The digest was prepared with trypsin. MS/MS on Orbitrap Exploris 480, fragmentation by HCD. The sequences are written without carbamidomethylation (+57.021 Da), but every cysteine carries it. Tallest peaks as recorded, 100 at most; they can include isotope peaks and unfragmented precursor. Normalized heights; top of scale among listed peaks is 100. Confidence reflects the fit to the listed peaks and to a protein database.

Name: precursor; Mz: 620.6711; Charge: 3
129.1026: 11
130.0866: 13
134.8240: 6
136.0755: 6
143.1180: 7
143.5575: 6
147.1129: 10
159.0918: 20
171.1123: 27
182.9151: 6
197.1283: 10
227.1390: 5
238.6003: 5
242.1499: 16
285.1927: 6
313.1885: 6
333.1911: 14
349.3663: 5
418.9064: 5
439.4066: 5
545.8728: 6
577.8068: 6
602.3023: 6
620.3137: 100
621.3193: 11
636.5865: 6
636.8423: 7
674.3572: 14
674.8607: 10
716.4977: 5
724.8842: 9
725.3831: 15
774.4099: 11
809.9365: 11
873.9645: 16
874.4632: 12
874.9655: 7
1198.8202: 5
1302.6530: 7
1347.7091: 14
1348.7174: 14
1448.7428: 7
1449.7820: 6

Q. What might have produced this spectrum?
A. LGAAVTPYERNIELWK
How sure: 99%

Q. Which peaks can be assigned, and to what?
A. y1 (147.11), y2 (333.19), y10 (1347.71), y10(2+) (674.36), y11 (1448.74), y11(2+) (724.88), y12(2+) (774.41), y13(2+) (809.94), y15(2+) (873.96), b2 (171.11), b3 (242.15), b4 (313.19), y1-H2O (129.10), y1-NH3 (130.09), b11-H2O(2+) (577.81), a2 (143.12), a4 (285.19), imm. Y (136.08), imm. W (159.09), y10(2+) iso1 (674.86), y11(2+) iso1 (725.38), y15(2+) iso1 (874.46), y15(2+) iso2 (874.97), y10 iso1 (1348.72)

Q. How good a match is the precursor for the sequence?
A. Calculation gives m/z 620.6720, hence an error of -1.4 ppm.

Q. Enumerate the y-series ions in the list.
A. y1, y2, y10, y11, y12, y13 and y15.

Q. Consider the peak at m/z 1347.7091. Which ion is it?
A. m/z: 1347.7091 | Ion: y10 | Description: the last 10 residues (PYERNIELWK), charge 1+

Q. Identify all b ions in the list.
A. b2, b3 and b4.